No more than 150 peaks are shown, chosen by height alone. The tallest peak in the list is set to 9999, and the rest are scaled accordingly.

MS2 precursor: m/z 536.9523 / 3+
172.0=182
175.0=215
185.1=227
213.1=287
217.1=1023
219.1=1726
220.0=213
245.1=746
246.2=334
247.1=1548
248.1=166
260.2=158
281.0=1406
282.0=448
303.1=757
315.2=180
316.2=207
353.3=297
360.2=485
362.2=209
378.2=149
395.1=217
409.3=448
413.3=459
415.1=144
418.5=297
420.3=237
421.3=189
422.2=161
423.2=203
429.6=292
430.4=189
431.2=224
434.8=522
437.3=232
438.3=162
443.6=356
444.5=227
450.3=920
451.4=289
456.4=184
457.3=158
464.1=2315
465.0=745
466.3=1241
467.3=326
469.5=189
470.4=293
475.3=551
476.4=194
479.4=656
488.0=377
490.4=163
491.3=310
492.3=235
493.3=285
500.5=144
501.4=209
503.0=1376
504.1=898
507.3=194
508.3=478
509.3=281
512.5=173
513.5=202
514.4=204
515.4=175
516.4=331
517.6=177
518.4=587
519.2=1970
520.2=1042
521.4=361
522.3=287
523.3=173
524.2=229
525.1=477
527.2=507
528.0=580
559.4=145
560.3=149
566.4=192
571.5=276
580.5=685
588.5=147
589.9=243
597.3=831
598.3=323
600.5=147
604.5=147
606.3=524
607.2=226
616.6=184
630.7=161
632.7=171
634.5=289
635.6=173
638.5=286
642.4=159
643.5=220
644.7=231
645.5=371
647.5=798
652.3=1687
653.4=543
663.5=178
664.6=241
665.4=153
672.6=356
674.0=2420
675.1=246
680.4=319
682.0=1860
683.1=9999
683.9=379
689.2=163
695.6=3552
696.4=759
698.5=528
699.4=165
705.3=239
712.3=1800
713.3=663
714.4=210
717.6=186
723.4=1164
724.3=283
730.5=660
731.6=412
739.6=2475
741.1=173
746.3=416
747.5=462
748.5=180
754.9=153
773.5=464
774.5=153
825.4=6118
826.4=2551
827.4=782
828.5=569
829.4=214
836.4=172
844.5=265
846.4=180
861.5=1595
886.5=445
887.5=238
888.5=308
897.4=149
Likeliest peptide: MLADKITIADSFGAR
Match confidence: confident
Other contenders: n/a
Mods: none; Elemental formula: C70H117N19O22S; Mass error: +0.6 ppm; Matched intensity: 25%; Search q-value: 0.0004; Neutral mass: 1607.835 Da; Residues whose order the peaks leave open: K5-T7, D10-S11, F12-R15
Fragment annotation: 683.1 (y13++) | 739.6 (y14++) | 519.2 (y5-H2O) | 652.3 (y6) | 723.4 (y7) | 217.1 (a2) | 450.3 (y4) | 245.1 (b2) | 653.4 (y6 iso1) | 773.5 (b7) | 886.5 (b8) | 451.4 (y4 iso1) | 724.3 (y7 iso1) | 887.5 (b8 iso1) | 431.2 (b4) | 316.2 (b3) | 774.5 (b7 iso1)

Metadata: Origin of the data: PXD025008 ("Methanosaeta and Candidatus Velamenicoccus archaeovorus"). Sample details: run type: fraction series; organism: Methanosaeta and Candidatus Velamenicoccus archaeovorus (enrichment culture); material: cells; medium: methanogenic medium with limonene as carbon source; fraction: gel slice 10. The enzyme used for digestion was trypsin. Mass spectrometer LTQ Orbitrap Velos, fragmentation CID. MS2 resolution: low (0.5 m/z tolerance).